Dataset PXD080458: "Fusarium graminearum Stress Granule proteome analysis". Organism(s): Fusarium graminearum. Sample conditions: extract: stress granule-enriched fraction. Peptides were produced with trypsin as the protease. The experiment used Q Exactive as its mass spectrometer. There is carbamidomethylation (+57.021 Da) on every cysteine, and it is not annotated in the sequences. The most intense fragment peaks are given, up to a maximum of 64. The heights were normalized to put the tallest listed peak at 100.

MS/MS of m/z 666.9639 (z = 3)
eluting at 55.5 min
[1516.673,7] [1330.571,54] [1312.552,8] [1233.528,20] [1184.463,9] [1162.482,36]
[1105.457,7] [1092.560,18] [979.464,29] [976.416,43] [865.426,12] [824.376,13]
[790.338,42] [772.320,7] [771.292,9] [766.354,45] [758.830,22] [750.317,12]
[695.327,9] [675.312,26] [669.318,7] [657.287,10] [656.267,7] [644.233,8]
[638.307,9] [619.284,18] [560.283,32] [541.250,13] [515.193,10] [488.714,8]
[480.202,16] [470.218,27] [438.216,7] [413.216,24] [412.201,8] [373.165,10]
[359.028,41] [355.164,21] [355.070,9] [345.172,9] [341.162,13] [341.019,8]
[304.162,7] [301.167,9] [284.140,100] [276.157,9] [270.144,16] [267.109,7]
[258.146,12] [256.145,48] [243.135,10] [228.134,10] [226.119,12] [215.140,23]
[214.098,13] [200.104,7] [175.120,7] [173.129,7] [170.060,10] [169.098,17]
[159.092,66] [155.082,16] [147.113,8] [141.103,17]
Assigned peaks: [(141.10, "internal AP-CO"), (147.11, "y1"), (159.09, "immonium W"), (169.10, "internal AP"), (200.10, "b3"), (226.12, "internal GAP"), (256.15, "internal PW-CO"), (258.15, "y2-H2O"), (267.11, "internal HE"), (276.16, "y2"), (284.14, "internal PW"), (345.17, "internal WW-CO"), (355.16, "internal PAGE"), (373.17, "internal WW"), (412.20, "internal GAPW"), (413.22, "y3"), (470.22, "internal PWW"), (480.20, "y7-NH3^2"), (488.71, "y7^2"), (515.19, "internal DDFH"), (560.28, "y4"), (638.31, "internal PWWPA"), (656.27, "internal PAGEWD"), (669.32, "b6"), (675.31, "y5"), (695.33, "internal PWWPAG"), (750.32, "y12-NH3^2"), (758.83, "y12^2"), (772.32, "y6-H2O"), (790.34, "y6"), (976.42, "y7"), (1105.46, "y8"), (1162.48, "y9"), (1233.53, "y10"), (1312.55, "y11-H2O"), (1330.57, "y11")]
Call: AGAPWWPAGEWDDFHEK - 99%
Error: +0.1 ppm; From protein: NAD(P)-binding domain-containing protein (FUG_LOCUS257620, A0A2H3FI94); Residues: 132-148; Species: Gibberella zeae; Precursor neutral mass: 1997.870 Da